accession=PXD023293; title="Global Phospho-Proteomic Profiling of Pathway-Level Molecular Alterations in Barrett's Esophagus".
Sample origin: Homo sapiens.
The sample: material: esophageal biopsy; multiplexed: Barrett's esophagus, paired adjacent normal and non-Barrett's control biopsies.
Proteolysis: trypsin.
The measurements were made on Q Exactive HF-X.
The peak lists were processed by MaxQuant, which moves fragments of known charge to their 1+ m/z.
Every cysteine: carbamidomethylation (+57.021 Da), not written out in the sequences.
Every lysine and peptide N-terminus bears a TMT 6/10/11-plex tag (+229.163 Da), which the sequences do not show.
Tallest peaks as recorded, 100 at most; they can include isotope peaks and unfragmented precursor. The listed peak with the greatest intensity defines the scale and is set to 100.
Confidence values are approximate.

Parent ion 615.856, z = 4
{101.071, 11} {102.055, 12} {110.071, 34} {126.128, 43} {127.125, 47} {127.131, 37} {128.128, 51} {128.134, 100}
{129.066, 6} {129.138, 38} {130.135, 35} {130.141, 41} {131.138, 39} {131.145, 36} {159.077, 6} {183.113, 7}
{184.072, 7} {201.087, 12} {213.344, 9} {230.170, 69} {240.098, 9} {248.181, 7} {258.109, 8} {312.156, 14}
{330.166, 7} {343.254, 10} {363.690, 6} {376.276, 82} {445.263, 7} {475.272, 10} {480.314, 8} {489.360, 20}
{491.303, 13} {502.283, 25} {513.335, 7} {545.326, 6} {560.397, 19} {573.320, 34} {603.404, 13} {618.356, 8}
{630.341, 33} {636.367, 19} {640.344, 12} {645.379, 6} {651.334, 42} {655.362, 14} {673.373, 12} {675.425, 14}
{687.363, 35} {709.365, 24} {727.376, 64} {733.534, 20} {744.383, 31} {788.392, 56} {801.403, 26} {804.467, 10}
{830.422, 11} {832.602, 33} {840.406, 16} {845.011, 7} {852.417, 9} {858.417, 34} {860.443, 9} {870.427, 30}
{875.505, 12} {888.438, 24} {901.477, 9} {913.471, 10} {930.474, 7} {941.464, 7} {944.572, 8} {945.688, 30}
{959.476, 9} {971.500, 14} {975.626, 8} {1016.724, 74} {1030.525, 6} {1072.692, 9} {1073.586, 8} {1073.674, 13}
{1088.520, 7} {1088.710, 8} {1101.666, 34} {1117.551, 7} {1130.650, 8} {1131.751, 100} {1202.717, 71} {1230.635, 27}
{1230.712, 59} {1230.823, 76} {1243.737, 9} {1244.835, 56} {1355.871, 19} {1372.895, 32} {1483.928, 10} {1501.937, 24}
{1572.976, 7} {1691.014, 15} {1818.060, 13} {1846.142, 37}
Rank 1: AGSGAGGGGSAEQLDALVKK
Confidence: secure, 99%
Modifications: only the fixed ones; Molecular formula: C97[13C]12H185N26[15N]3O34; Theoretical neutral mass: 2459.3952 Da; Share of listed intensity explained: 58%; Precursor neutral mass: 2459.395 Da; Cleavage: one end was not made by the enzyme
Peak identities: 376.276 y1, 733.534 y2, 832.602 y3, 945.688 y4, 1016.724 y5, 1131.751 y6, 1244.835 y7, 1372.895 y8, 1501.937 y9, 1572.976 y10, 445.263 b3, 502.283 b4, 573.320 b5, 630.341 b6, 687.363 b7, 744.383 b8, 801.403 b9, 888.438 b10, 959.476 b11, 1088.520 b12, 1355.871 y8-NH3, 1483.928 y9-H2O, 870.427 b10-H2O, 941.464 b11-H2O, 545.326 a5, 860.443 a10, 1230.712 parent++, 101.071 imm Q, 102.055 imm E, 230.170 whole tag, 126.128 reporter, 127.125 reporter, 127.131 reporter, 128.128 reporter, 128.134 reporter, 129.138 reporter, 130.135 reporter, 130.141 reporter, 131.138 reporter, 131.145 reporter